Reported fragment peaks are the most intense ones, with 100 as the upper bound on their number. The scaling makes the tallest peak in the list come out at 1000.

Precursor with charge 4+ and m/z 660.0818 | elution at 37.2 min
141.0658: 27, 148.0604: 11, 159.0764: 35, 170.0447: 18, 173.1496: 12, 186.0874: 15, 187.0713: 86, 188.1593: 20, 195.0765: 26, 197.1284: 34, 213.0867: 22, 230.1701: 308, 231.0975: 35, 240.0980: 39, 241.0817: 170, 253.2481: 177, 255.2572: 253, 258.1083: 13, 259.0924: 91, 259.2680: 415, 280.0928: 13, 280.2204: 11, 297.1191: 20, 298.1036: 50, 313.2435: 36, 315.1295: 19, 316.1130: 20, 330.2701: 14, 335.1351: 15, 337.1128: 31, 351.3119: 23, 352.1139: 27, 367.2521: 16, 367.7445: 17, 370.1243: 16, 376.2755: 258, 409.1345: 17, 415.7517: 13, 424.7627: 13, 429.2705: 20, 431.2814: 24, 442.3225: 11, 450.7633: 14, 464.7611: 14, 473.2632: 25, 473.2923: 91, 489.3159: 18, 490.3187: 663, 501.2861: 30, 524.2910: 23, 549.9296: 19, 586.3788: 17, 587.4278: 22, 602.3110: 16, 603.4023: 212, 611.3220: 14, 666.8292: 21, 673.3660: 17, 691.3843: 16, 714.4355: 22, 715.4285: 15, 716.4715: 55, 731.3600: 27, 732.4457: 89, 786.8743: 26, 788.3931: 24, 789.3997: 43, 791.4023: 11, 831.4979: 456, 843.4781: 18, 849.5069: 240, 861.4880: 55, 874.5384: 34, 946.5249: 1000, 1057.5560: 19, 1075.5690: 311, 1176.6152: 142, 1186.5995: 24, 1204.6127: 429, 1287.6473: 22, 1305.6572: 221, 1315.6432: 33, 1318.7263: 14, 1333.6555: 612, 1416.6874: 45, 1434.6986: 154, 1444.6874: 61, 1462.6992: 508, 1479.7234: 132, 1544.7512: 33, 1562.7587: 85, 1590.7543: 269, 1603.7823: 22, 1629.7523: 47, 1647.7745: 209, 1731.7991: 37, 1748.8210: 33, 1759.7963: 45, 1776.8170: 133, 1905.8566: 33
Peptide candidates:
1) [+229.1629]-K[+229.1629]EDDEEEEQGEEEINK[+229.1629], 0.99
Elemental formula: C101[13C]12H180N23[15N]3O45
Measured neutral mass: 2636.298 Da
Interpreted peaks:
ion	m/z
y1	376.2755
y2	490.3187
y3	603.4023
y4	732.4457
y5	861.4880
b1	587.4278
b2	716.4715
b3	831.4979
b4	946.5249
b5	1075.5690
b6	1204.6127
b7	1333.6555
b8	1462.6992
b9	1590.7543
b10	1647.7745
b11	1776.8170
b12	1905.8566
y2-NH3	473.2923
y3-NH3	586.3788
y4-H2O	714.4355
y5-H2O	843.4781
b4-H2O 2+	464.7611
b5-H2O	1057.5560
b6-H2O	1186.5995
b7-H2O	1315.6432
b8-H2O	1444.6874
b9-H2O 2+	786.8743
b10-H2O	1629.7523
b11-NH3	1759.7963
a6	1176.6152
a7	1305.6572
a8	1434.6986
a9	1562.7587
a11	1748.8210
int(GE-CO)	159.0764
int(QG)	186.0874
int(GE)	187.0713
int(EE-CO)	231.0975
int(EQ-H2O)	240.0980
int(EE-H2O)	241.0817
int(EQ)	258.1083
int(EE)	259.0924
int(EQG-H2O)	297.1191
int(GEE-H2O)	298.1036
int(EQG)	315.1295
int(GEE)	316.1130
cleaved tag	230.1701

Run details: The sample was sourced from Lathyrus oleraceus subsp. oleraceus. Experimental condition: material: seed protein isolate. The enzyme used for digestion was trypsin. The mass spectrometer used for acquisition was Q Exactive.